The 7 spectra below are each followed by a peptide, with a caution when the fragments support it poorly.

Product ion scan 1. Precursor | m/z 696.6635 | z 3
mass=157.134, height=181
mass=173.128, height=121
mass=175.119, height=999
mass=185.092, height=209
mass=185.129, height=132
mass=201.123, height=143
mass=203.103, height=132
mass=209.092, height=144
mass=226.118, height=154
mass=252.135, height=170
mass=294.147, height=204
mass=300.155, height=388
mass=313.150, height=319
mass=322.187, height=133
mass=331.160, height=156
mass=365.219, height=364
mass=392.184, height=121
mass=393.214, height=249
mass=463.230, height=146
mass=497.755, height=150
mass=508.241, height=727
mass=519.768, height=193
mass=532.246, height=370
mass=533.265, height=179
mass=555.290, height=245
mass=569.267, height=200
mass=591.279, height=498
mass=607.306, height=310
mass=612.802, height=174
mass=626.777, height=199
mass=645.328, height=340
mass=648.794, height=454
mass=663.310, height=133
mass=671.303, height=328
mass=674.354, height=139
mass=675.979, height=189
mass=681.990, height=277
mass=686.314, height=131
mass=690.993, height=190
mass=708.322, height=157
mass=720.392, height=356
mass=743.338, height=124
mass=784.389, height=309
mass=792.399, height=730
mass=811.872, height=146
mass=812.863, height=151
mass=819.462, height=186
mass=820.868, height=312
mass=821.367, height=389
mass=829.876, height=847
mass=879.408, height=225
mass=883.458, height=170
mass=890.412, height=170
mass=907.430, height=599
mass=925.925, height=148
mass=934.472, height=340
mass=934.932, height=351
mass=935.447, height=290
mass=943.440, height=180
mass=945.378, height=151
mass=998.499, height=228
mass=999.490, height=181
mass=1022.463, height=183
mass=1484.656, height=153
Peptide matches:
* TTQVPQFILDDFIQNDR with a calcium ion in place of two protons (+37.947 Da) (unlocalised): probable
Assignments: 175.119 -> y1+ | 185.092 -> b2-H2O+ | 203.103 -> b2+ | 226.118 -> PQ internal | 313.150 -> b3-H2O+ | 331.160 -> b3+ | 532.246 -> y4+ | 645.328 -> y5+ | 690.993 -> precursor-NH3+++ | 708.322 -> y11-H2O++ | 784.389 -> b7-H2O+ | 792.399 -> y6+ | 820.868 -> y13-H2O++ | 821.367 -> y13-NH3++ | 829.876 -> y13++ | 879.408 -> y14++ | 907.430 -> y7+ | 934.932 -> y15-NH3++ | 943.440 -> y15++

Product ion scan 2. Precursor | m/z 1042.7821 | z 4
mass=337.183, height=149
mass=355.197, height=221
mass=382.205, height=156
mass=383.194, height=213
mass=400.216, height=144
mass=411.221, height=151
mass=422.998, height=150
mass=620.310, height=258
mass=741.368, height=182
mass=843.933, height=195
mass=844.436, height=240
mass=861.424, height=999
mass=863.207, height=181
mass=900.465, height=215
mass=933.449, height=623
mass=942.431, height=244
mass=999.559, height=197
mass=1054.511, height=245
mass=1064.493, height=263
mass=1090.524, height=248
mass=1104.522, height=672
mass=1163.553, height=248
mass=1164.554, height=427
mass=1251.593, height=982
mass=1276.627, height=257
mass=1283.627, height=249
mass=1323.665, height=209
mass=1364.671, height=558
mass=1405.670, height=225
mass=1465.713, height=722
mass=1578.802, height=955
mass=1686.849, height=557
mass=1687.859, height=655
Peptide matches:
* QASLFPDEKEDNLLGTTC[Carbamidomethyl]LIATAVITLFNEPSAEDSKK at M+2: possible
Assignments: 382.205 -> b4-H2O+ | 383.194 -> b4-NH3+ | 400.216 -> b4+ | 741.368 -> b7-H2O+ | 861.424 -> y8+ | 1104.522 -> y10+ | 1251.593 -> y11+ | 1364.671 -> y12+ | 1465.713 -> y13+ | 1578.802 -> y14+

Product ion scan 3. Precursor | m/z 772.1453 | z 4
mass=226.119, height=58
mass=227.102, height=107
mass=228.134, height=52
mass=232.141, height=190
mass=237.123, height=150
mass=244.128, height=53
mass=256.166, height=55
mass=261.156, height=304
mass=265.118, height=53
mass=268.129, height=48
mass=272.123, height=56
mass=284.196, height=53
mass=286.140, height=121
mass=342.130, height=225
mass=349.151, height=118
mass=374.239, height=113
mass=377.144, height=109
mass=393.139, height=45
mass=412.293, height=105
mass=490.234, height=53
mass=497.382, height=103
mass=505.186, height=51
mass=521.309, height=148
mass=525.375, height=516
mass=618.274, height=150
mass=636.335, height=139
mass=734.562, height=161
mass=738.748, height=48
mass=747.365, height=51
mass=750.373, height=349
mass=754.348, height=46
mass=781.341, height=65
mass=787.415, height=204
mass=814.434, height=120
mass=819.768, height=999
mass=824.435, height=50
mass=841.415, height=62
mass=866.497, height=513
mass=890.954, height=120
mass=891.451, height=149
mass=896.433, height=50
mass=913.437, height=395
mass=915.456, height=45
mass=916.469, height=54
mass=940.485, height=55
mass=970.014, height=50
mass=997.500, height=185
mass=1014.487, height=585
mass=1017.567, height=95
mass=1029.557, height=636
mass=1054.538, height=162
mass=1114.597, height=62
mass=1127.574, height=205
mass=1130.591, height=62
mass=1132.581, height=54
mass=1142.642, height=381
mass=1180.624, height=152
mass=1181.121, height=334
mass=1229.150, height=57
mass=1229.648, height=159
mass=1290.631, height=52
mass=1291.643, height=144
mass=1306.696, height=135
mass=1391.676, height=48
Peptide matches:
* KLLGLPEDYLYGQTTTYLTYNDFINK at M+2: possible
* KLLGLPEDYLYGQ[Deamidated]TTTYLTYNDFINK at M+1: possible
Either deamidation, or the instrument picked a heavier isotope.
Assignments under the best match: 227.102 -> PE internal | 228.134 -> IN internal | 237.123 -> TY-CO internal | 244.128 -> y2-NH3+ | 261.156 -> y2+ | 265.118 -> TY internal | 284.196 -> LLG internal | 342.130 -> PED internal | 349.151 -> YGQ internal | 374.239 -> y3+ | 377.144 -> NDF internal | 393.139 -> YND internal | 412.293 -> b4+ | 497.382 -> a5+ | 521.309 -> y4+ | 525.375 -> b5+ | 618.274 -> PEDYL internal | 636.335 -> y5+ | 750.373 -> y6+ | 781.341 -> PEDYLY internal | 787.415 -> b14-H2O++ | 866.497 -> b8+ | 913.437 -> y7+ | 1014.487 -> y8+ | 1029.557 -> b9+ | 1127.574 -> y9+ | 1142.642 -> b10+ | 1290.631 -> y10+ | 1291.643 -> y10+ 13C | 1391.676 -> y11+

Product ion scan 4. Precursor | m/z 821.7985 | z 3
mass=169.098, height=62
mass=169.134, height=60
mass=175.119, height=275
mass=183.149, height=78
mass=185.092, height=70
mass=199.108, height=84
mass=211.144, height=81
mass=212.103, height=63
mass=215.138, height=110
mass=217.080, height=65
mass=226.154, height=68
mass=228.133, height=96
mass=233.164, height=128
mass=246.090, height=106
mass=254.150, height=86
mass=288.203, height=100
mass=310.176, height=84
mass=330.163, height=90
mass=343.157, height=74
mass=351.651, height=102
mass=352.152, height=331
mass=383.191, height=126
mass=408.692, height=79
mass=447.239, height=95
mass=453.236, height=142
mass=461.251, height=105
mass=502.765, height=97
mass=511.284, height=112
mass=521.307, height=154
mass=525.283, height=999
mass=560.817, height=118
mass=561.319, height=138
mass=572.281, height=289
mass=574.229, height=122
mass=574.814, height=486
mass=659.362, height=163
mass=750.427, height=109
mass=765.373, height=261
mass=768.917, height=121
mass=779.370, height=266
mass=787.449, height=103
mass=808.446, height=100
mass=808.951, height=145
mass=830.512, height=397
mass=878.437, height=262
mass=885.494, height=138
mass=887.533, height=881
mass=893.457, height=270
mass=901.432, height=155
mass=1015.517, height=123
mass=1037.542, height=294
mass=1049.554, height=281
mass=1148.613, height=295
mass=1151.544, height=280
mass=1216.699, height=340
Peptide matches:
* [Carbamidomethyl]-VPFIHVGNQVVSELGPIVQFVK: unlikely
Assignments: 183.149 -> PI-CO internal | 211.144 -> PI internal | 217.080 -> SE internal | 226.154 -> a2+ | 228.133 -> QV internal | 254.150 -> b2+ | 330.163 -> SEL internal | 461.251 -> b8++ | 521.307 -> y4+ | 525.283 -> b9++ | 574.814 -> b10++ | 750.427 -> b6+ | 830.512 -> y7+ | 887.533 -> y8+ | 1049.554 -> b9+ | 1148.613 -> b10+ | 1216.699 -> y11+

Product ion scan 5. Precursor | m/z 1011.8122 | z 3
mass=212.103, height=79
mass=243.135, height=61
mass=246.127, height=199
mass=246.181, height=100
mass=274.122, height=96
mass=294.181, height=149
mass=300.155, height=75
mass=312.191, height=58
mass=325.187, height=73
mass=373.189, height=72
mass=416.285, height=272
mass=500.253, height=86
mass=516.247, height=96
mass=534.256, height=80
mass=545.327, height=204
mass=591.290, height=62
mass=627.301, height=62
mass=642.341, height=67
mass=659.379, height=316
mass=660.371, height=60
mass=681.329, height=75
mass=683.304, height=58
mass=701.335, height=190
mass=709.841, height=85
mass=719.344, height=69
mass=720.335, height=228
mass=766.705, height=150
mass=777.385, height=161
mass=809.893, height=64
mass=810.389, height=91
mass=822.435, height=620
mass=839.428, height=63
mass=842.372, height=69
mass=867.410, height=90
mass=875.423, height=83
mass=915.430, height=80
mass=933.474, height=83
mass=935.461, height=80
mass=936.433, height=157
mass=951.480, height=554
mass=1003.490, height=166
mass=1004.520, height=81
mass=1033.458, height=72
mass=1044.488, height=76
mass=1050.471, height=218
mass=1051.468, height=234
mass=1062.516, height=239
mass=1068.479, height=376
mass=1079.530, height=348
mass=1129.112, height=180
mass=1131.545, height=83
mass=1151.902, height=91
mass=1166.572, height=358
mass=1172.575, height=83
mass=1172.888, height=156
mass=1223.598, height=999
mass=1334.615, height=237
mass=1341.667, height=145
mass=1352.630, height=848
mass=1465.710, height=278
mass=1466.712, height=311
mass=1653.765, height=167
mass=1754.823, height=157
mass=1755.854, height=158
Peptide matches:
* EFKEWFSNPLTGMIEGSQEYNEGLVK at M+1: probable
* EFKEWFSN[Deamidated]PLTGMIEGSQEYNEGLVK: unlikely
Either deamidation, or the instrument picked a heavier isotope.
Assignments under the best match: 212.103 -> NP internal | 243.135 -> IE internal | 246.181 -> y2+ | 294.181 -> PLT-H2O internal | 300.155 -> IEG internal | 312.191 -> PLT internal | 325.187 -> NPL internal | 416.285 -> y4+ | 500.253 -> PLTGM internal | 516.247 -> b4-H2O+ | 534.256 -> b4+ | 545.327 -> y5+ | 591.290 -> FKEW internal | 642.341 -> y6-NH3+ | 659.379 -> y6+ | 681.329 -> b11-H2O++ | 709.841 -> b12-H2O++ | 720.335 -> b5+ | 822.435 -> y7+ | 867.410 -> b6+ | 933.474 -> y8-H2O+ | 936.433 -> b7-H2O+ | 951.480 -> y8+ | 1050.471 -> b8-H2O+ | 1051.468 -> b8-NH3+ | 1062.516 -> y9-NH3+ | 1068.479 -> b8+ | 1079.530 -> y9+ | 1166.572 -> y10+ | 1223.598 -> y11+ | 1334.615 -> y12-H2O+ | 1352.630 -> y12+ | 1465.710 -> y13+ | 1466.712 -> y13+ 13C | 1653.765 -> y15+ | 1754.823 -> y16+

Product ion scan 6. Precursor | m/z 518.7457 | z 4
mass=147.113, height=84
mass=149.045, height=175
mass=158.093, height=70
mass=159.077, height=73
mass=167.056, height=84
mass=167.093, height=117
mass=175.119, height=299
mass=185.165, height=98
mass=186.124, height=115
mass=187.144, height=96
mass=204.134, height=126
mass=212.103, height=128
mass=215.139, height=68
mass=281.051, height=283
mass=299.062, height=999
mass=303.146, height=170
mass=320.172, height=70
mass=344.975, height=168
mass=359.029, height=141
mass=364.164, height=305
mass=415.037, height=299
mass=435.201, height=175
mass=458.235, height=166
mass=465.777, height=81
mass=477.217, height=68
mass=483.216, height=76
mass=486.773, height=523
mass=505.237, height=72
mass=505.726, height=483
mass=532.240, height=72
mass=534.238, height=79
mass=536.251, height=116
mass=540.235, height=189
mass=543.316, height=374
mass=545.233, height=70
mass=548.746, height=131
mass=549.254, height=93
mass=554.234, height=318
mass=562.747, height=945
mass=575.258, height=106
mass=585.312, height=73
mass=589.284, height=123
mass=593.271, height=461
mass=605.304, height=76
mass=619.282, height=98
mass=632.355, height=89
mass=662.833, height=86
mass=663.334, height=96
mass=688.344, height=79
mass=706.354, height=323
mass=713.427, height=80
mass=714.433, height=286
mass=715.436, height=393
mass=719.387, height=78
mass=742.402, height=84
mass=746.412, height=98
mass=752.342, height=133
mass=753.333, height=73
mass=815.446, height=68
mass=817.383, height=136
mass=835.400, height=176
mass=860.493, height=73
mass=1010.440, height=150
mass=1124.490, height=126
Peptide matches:
* [Carbamidomethyl]-TGVHHYSGNNIELGTAC[Carbamidomethyl]GK: possible
* TGVHH[Carbamidomethyl]YSGNNIELGTAC[Carbamidomethyl]GK: unlikely
* TGVH[Carbamidomethyl]HYSGNNIELGTAC[Carbamidomethyl]GK: unlikely
Same sequence; the site is what is uncertain.
Assignments under the best match: 147.113 -> y1+ | 159.077 -> b1+ | 186.124 -> y2-H2O+ | 204.134 -> y2+ | 364.164 -> y3+ | 435.201 -> y4+ | 505.726 -> b9++ | 536.251 -> y5+ | 554.234 -> b10-NH3++ | 562.747 -> b10++ | 575.258 -> y6-H2O+ | 589.284 -> b5+ | 593.271 -> y6+ | 619.282 -> b11++ | 688.344 -> y7-H2O+ | 706.354 -> y7+ | 752.342 -> b6+ | 817.383 -> y8-H2O+ | 835.400 -> y8+ | 1010.440 -> b9+ | 1124.490 -> b10+

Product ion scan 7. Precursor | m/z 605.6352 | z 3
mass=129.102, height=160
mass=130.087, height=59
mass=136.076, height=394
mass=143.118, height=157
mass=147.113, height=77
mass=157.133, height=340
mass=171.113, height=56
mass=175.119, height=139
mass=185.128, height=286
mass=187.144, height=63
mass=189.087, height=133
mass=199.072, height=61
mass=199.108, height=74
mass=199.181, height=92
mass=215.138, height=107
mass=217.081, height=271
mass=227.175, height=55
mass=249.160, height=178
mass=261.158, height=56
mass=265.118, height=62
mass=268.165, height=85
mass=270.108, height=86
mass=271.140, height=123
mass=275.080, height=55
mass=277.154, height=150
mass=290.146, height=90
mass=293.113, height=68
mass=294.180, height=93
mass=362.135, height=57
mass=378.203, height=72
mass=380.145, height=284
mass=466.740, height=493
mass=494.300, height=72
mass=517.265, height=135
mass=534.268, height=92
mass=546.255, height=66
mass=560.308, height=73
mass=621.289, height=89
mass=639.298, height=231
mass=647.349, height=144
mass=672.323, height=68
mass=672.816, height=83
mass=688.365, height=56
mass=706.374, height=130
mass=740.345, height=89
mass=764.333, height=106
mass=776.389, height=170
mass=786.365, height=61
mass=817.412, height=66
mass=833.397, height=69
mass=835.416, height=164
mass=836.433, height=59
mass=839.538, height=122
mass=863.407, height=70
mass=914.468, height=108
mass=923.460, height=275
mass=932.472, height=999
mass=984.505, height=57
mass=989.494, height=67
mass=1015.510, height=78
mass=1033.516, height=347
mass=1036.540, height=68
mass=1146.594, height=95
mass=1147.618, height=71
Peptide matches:
* LASE[Carbamidomethyl]YLTPEEMVTFK: unlikely
* [Carbamidomethyl]-LASEYLTPEEMVTFK: unlikely
Same sequence; the site is what is uncertain.
Assignments under the best match: 129.102 -> y1-H2O+ | 130.087 -> y1-NH3+ | 136.076 -> imm. Y | 147.113 -> y1+ | 157.133 -> a2+ | 185.128 -> b2+ | 277.154 -> y2-NH3+ | 294.180 -> y2+ | 378.203 -> y3-NH3+ | 494.300 -> y4+ | 621.289 -> b5+ | 817.412 -> b7-H2O+ | 835.416 -> b7+ | 914.468 -> b8-H2O+ | 932.472 -> b8+

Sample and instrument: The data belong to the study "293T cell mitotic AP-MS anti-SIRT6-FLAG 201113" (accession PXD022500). The sample derives from Homo sapiens. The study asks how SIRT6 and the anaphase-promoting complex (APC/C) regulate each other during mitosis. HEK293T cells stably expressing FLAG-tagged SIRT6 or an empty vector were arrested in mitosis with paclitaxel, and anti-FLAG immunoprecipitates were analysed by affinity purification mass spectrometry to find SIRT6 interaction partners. Protease used: trypsin. Data were collected with HCD fragmentation on Q Exactive HF.